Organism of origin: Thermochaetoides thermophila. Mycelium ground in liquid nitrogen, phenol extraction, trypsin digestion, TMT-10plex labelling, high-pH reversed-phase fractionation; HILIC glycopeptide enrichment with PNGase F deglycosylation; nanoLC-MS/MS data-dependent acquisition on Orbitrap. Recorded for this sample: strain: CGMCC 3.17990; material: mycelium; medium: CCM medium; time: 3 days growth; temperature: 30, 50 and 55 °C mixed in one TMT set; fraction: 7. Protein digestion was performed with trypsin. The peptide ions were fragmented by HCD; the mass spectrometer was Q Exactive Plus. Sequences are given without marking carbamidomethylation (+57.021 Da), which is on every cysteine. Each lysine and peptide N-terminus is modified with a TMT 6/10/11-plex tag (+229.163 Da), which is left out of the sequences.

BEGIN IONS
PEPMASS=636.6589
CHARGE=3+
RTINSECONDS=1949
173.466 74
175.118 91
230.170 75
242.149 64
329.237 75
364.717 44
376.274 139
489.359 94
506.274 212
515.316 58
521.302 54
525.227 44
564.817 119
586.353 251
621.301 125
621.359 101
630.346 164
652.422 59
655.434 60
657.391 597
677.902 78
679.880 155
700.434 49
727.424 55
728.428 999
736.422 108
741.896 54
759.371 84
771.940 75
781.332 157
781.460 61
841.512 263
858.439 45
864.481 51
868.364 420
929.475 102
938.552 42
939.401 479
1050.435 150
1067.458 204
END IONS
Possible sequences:
#1 VWAAALQASCDSMLR 99%
PTMs: only the fixed ones
Chemical formula: C79[13C]4H135N22[15N]O24S2
Precursor mass error: -2.5 ppm
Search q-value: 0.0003
Source protein: Dihydroxyacetone kinase-like protein (CTHT_0061350, G0SFA4)
Protein positions: 493-507
Residues whose order the peaks leave open: S12-L14
Peak annotations: b5 728.428; b4 657.391; y8 939.401; y7 868.364; b6 841.512; b3 586.353; y4 506.274; y9 1067.458; y6 781.332; y9-17 1050.435; y5 621.301; y1 175.118; b1 329.237; intact tag 230.170; internal LQ 242.149; b2 515.316; a5 700.434; y9-18^2+ 525.227
Looks chimeric with: AEEEAVAVVEYIK, 3+, precursor 636.70. Ions: y1 376.274; y2 489.359; y3 652.422; b5 759.371; y4 781.460; b6 858.439; b7 929.475